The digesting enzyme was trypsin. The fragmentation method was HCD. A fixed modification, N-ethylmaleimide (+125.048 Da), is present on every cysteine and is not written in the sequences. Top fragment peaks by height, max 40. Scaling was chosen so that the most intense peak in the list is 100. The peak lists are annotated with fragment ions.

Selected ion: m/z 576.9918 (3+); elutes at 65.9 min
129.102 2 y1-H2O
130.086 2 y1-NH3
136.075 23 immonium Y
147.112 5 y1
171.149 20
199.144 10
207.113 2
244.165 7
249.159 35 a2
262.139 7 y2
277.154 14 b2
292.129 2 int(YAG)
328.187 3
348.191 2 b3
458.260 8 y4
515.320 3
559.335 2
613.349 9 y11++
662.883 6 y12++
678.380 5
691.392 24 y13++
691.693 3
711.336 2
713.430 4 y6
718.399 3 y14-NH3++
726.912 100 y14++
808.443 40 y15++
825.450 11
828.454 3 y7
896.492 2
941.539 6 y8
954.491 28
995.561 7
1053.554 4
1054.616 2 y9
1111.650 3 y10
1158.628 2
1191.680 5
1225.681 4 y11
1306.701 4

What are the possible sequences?
1) IYAGVNGLLDRVPVDK: very high